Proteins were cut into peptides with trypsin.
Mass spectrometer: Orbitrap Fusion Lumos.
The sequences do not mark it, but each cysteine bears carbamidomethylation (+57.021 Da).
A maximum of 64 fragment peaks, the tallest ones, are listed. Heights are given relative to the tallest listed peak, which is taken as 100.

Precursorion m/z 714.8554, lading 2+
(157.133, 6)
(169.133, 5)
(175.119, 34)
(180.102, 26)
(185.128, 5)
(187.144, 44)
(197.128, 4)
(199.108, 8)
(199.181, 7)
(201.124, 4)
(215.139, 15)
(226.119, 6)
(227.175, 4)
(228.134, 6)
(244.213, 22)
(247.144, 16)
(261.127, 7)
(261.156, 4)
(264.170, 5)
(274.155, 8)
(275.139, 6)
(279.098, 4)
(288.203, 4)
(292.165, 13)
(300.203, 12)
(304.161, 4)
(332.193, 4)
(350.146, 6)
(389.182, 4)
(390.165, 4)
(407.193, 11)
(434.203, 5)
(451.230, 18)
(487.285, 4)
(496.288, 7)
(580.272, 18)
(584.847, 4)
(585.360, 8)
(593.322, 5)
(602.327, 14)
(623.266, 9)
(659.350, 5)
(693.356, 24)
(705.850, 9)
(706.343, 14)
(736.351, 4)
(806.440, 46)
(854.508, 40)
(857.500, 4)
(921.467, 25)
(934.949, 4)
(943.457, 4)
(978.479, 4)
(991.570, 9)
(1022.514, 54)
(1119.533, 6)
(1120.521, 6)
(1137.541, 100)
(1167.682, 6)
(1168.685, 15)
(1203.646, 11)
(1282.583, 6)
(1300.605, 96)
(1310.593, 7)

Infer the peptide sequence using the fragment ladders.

The precursor is at m/z 714.8554, its charge is 2+, and its neutral mass is 1427.696 Da.

Stepping through the y ions from the C-terminus, beginning from water plus a proton (19.018):
y1 175.119: +156.101 = R
y2 304.161: +129.042 = E
y3 451.230: +147.069 = F
y4 580.272: +129.042 = E
y5 693.356: +113.084 = L/I
y6 806.440: +113.084 = L/I
y7 921.467: +115.027 = D
y8 1022.514: +101.047 = T
y9 1137.541: +115.027 = D
y10 1300.605: +163.064 = Y
Between the last y ion and the whole peptide (MH+): 128.10 = K

Take a proton (1.007) as the start and read the b series from the N-terminus:
b2 292.165: +291.158 = tentatively K + Y, order unknown
b3 407.193: +115.028 = D
b5 623.266: +216.073 = tentatively D + T, or E + S, order unknown
b6 736.351: +113.085 = L/I
b8 978.479: +242.128 = tentatively E + L/I, or K + N, order unknown
MH+ less water exceeds the last b ion by 432.21, corresponding to a gap that this step does not resolve

Peptide match KYDTDLLEFER; calc. mass 1427.693 Da. Caveat: nothing in these steps tells L from I.

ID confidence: 0.99
Fragment matches: 175.12: y1; 199.18: int LL-CO; 227.18: int LL; 264.17: a2; 274.16: b2-H2O; 275.14: b2-NH3; 279.10: int YD; 292.17: b2; 304.16: y2; 389.18: b3-H2O; 390.17: b3-NH3; 407.19: b3; 434.20: y3-NH3; 451.23: y3; 580.27: y4; 623.27: b5; 693.36: y5; 705.85: prec-H2O++; 706.34: prec-NH3++; 736.35: b6; 806.44: y6; 921.47: y7; 978.48: b8; 1022.51: y8; 1119.53: y9-H2O; 1120.52: y9-NH3; 1137.54: y9; 1282.58: y10-H2O; 1300.61: y10